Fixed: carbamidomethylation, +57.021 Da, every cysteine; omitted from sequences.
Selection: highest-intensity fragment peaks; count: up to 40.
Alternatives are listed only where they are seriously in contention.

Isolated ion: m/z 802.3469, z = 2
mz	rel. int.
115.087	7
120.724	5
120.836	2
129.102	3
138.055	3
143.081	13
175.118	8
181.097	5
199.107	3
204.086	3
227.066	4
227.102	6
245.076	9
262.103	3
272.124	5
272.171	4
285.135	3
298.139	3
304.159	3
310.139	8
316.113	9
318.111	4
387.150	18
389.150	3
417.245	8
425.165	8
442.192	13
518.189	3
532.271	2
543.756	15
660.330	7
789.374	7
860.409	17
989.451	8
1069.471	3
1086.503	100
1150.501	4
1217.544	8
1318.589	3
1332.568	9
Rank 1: AAEDMPEAEQDLER (very high)
Precursor error: -2.4 ppm; Intensity explained: 79%; Precursor neutral mass: 1602.679 Da; Order not shown by the fragments: none
Annotated peaks: 175.118 (y1), 304.159 (y2), 417.245 (y3), 532.271 (y4), 660.330 (y5), 789.374 (y6), 860.409 (y7), 989.451 (y8), 1086.503 (y9), 543.756 (y9++), 1217.544 (y10), 1332.568 (y11), 143.081 (b2), 272.124 (b3), 387.150 (b4), 518.189 (b5), 1069.471 (y9-NH3), 115.087 (a2), 199.107 (internal PE-CO), 227.066 (internal ED-H2O), 227.102 (internal PE), 245.076 (internal ED), 298.139 (internal PEA), 316.113 (internal AED)

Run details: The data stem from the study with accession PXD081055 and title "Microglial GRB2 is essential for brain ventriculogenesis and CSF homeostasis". The sample was obtained from Mus musculus. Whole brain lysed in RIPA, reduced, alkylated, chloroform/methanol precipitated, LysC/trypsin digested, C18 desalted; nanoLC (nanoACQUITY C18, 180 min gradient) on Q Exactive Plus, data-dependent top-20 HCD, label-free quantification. Experimental condition: material: whole brain; genotype: wild type (Grb2 fl/fl control). Enzymatic digestion was performed using trypsin. Fragmentation by HCD; spectra measured on Q Exactive Plus.